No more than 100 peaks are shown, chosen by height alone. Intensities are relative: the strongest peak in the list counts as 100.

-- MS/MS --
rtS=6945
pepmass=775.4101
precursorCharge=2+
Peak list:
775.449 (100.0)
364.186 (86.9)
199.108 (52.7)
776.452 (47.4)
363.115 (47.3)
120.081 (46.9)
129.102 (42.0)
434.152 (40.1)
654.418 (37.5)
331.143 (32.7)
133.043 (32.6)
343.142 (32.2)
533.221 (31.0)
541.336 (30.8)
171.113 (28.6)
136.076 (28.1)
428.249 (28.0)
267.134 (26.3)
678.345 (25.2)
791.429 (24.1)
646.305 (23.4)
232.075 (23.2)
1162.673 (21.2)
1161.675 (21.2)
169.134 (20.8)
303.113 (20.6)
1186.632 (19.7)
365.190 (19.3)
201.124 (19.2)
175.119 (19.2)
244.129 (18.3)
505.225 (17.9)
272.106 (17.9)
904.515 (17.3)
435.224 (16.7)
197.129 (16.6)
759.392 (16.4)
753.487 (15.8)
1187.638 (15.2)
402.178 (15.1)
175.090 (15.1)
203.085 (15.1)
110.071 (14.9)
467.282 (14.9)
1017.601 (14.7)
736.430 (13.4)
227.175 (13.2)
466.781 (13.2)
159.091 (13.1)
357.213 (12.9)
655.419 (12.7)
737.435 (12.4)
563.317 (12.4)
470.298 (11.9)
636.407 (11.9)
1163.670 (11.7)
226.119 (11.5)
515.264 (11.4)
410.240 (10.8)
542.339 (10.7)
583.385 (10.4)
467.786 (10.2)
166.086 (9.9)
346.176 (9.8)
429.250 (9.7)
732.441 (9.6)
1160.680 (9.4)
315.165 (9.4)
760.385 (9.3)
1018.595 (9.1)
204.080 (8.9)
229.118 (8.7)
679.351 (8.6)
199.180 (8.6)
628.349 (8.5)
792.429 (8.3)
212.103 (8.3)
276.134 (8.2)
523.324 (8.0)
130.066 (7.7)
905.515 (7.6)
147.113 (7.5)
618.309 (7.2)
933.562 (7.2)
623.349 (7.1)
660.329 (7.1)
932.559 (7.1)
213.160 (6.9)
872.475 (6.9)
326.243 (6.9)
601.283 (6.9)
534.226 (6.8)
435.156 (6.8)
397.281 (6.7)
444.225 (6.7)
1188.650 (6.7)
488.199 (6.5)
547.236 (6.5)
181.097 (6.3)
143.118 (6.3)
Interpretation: MAC(+57.02)AVLLLDKAPTF (confidence 99%)
Theoretical neutral mass: 1548.8044 Da
Share of listed intensity explained: 46%
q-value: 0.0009
Taxon: Nematostella vectensis
Neutral mass: 1548.806 Da
Order not shown by the fragments: M1-A2
Interpreted peaks: 120.081 F immonium | 133.043 C(cam) immonium | 166.086 y1 | 175.090 a2 | 203.085 b2 | 267.134 y2 | 303.113 int(AC(+57.02)A) | 315.165 int(DKA) | 326.243 int(VLL) | 331.143 int(C(+57.02)AV) | 346.176 y3-H2O | 357.213 int(LDK) | 363.115 b3 | 364.186 y3 | 365.190 y3 13C | 397.281 int(AVLL) | 402.178 int(AC(+57.02)AV) | 428.249 int(LDKA) | 429.250 int(LDKA) 13C | 434.152 b4 | 435.156 b4 13C | 435.224 y4 | 444.225 int(C(+57.02)AVL) | 470.298 int(LLDK) | 505.225 a5 | 533.221 b5 | 534.226 b5 13C | 563.317 y5 | 618.309 a6 | 646.305 b6 | 660.329 y6-H2O | 678.345 y6 | 679.351 y6 13C | 759.392 b7 | 791.429 y7 | 792.429 y7 13C | 872.475 b8 | 904.515 y8 | 905.515 y8 13C | 1017.601 y9 | 1018.595 y9 13C | 1186.632 b11 | 1187.638 b11 13C | 1188.650 b11 13C2

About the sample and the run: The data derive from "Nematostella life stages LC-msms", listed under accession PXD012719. Sample from Nematostella vectensis. Proteins were digested with trypsin. The instrument in this experiment was Q Exactive; ions were fragmented by HCD.